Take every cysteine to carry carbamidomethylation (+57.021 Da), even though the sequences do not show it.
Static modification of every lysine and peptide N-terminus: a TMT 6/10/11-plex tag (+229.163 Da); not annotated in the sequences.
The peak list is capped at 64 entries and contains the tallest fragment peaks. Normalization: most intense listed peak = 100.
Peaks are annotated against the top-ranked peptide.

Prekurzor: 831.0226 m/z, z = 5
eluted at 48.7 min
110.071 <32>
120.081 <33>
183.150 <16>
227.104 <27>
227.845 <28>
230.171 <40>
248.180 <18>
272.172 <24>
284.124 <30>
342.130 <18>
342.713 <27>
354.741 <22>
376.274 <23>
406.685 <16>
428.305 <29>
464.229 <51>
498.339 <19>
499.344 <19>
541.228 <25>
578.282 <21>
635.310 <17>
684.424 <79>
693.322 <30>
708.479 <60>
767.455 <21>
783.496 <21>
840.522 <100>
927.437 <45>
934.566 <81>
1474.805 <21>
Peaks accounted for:
120.081,immonium F
227.104,int(PE)
230.171,whole tag
272.172,y2+
284.124,int(PGE)
342.130,int(PED)
354.741,y6++
428.305,b2+
498.339,y4+
499.344,b3+
541.228,int(PGEQE)
684.424,b5+
708.479,y6+
783.496,b6+
840.522,b7+
934.566,y8+
1474.805,y13+
Best candidate: VVAQGVGIPEDSIFTM(+15.99)ADRGECVPGEQEPEPILIPR 0.90
Chemical formula: C178[13C]4H293N46[15N]O59S2
Calculated monoisotopic mass: 4150.0918 Da
Precursor error: -3.6 ppm
Share of listed intensity explained: 65%
Source protein: Protein AMBP (AMBP, P02760)
Residues whose order the peaks leave open: V1-V2, Q4-G5, I8-V23, P24-E28, P29-E30, P31-I32, P35-R36

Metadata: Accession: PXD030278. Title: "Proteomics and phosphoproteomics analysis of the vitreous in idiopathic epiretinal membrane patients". This sample is of Homo sapiens origin. The sample: material: vitreous humor. Peptides were generated by digestion with trypsin. For these measurements the instrument was Orbitrap Exploris 480 and fragmentation was done by HCD.